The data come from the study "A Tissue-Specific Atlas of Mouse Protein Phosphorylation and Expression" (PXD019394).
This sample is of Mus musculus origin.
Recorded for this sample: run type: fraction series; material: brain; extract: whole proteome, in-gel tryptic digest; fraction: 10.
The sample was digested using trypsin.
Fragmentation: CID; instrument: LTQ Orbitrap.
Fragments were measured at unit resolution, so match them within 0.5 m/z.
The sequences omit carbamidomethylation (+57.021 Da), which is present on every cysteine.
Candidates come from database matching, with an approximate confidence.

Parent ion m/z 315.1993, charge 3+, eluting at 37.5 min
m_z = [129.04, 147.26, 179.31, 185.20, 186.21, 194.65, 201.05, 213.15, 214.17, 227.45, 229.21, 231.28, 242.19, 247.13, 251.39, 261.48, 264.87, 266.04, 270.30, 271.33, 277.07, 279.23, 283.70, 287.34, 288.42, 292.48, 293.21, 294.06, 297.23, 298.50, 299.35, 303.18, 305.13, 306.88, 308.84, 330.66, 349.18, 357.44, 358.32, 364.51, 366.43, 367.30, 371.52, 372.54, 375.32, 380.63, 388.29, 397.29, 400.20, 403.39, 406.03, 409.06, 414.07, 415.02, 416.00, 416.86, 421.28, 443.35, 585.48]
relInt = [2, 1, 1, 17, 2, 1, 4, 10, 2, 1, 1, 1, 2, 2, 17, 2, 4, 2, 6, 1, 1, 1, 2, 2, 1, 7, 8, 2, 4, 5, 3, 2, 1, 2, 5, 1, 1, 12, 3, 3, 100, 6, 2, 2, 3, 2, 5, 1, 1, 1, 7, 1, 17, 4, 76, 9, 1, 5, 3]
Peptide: LVDDILKK
Match confidence: confident, 99%
Formula: C43H78N10O13
Monoisotopic mass: 942.5750 Da
Intensity explained: 63%
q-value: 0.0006
Identified fragments:
366.43 y6^2
416.00 y7^2
185.20 a2
251.39 y4^2
357.44 y6-H2O^2
213.15 b2
308.84 y5^2
443.35 b4
388.29 y3